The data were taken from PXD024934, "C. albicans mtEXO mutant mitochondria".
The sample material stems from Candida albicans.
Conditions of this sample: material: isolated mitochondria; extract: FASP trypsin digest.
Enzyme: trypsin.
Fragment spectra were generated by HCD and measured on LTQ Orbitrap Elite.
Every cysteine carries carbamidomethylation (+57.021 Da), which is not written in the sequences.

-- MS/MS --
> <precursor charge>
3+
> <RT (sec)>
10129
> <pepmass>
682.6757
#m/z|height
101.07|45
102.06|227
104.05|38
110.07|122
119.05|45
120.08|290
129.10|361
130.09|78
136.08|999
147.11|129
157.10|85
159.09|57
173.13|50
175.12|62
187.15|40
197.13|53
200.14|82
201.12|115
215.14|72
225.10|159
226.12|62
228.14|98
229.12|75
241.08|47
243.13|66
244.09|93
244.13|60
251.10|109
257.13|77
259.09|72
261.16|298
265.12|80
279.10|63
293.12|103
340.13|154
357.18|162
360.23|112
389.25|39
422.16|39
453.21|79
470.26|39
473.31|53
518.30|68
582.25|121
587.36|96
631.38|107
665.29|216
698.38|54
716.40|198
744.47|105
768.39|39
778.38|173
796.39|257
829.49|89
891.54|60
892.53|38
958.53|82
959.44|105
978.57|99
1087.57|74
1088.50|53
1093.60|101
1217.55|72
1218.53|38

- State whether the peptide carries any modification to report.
  No, none.

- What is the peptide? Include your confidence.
  SHDLETLYEEIENLVNK (very high)

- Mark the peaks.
  E immonium (102.06) | H immonium (110.07) | y1-H2O (129.10) | y1-NH3 (130.09) | Y immonium (136.08) | y1 (147.11) | int TL-CO (187.15) | int TL-H2O (197.13) | int NL-CO (200.14) | int DL-CO (201.12) | int TL (215.14) | b2 (225.10) | int NL (228.14) | int DL (229.12) | int EE-H2O (241.08) | int LE (243.13) | int EN (244.09) | y2-NH3 (244.13) | int EE (259.09) | y2 (261.16) | int YE-CO (265.12) | int YE (293.12) | b3 (340.13) | int IEN (357.18) | y3 (360.23) | int YEE (422.16) | b4 (453.21) | int IENL (470.26) | y4 (473.31) | b5 (582.25) | y5 (587.36) | b6-H2O (665.29) | y6-H2O (698.38) | y6 (716.40) | a7 (768.39) | b7-H2O (778.38) | b7 (796.39) | y7 (829.49) | y8 (958.53) | b8 (959.44) | y9 (1087.57) | b9 (1088.50) | b10 (1217.55)

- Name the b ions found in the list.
  b2, b3, b4, b5, b7, b8, b9 and b10.

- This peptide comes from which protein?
  Large ribosomal subunit protein mL50 (CAALFM_C112280CA, Q5A3N5), residues 164 to 180.